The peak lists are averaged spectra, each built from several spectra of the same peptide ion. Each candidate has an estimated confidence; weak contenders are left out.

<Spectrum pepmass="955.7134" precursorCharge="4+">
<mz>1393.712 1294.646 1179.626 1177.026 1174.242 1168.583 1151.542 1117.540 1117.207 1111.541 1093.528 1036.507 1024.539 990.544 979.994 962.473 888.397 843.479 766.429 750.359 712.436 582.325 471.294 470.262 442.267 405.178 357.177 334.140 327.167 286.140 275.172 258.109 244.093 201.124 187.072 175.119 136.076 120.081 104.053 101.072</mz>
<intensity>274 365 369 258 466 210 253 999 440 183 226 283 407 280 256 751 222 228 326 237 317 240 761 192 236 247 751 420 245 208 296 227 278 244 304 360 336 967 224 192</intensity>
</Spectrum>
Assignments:
101.072 → imm(Q)
104.053 → imm(M)
120.081 → imm(F)
136.076 → imm(Y)
175.119 → y1
187.072 → b2
244.093 → int. DQ
286.140 → int. DLG
334.140 → int. AFD
357.177 → b4
442.267 → a5
470.262 → b5
766.429 → y6
990.544 → y8-NH3
1117.540 → y30 3+
1174.242 → y32 3+
1179.626 → y10
1294.646 → y11
1393.712 → y12
Top candidate: ADLGIAFDGDGDRVIMVDHEGN[Deamidated]KVDGDQIMYIIAR
Chance of being right: 90%
Modified residues: deamidation on N22 | Chemical formula: C164H259N45O56S2 | Protein match: Phosphoglucosamine mutase (glmM, P31120) | Order taken from the database: A1-D2, A6-K23, G26-I29, M30-A34

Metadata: Organism: Escherichia coli. Fragmentation = HCD.